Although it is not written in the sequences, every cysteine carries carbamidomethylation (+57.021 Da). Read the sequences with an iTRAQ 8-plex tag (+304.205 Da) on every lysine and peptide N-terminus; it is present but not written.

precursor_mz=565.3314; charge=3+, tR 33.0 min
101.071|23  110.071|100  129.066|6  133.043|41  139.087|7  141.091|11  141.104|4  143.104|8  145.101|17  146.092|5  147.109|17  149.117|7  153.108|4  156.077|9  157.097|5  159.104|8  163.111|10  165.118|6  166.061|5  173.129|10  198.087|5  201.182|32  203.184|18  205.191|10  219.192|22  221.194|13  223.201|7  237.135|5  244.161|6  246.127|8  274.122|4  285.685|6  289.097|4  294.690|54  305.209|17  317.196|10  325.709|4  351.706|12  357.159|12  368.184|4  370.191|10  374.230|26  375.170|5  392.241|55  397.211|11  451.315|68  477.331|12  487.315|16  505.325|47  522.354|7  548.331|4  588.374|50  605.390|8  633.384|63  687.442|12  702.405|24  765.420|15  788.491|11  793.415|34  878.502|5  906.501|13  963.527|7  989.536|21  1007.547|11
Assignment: SIQCLTVHK - very strong
Modified residues: only the fixed ones
Precursor mass error: -4.9 ppm
Bond coverage: 8 of 8
Neutral mass: 1692.972 Da
Residues the ladder does not order: none
Marked peaks:
101.071  Q immonium
110.071  H immonium
133.043  C(cam) immonium
237.135  internal VH
246.127  internal CL-28
274.122  internal CL
289.097  internal QC
294.690  y2^2
305.209  whole tag
357.159  internal CLT-18
375.170  internal CLT
392.241  b1
451.315  y1
477.331  a2
487.315  b2-18
505.325  b2
588.374  y2
605.390  a3
633.384  b3
687.442  y3
765.420  a4
788.491  y4
793.415  b4
878.502  a5
906.501  b5
989.536  b6-18
1007.547  b6

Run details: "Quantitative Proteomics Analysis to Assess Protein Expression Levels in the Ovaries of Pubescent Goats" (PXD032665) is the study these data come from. Derived from Capra hircus. Recorded for this sample: strain: Anhui white goat; material: ovary; itraq mix: prepubertal and pubertal ovaries. The peptides result from digestion with trypsin. Measurements were performed with Q Exactive HF as the instrument.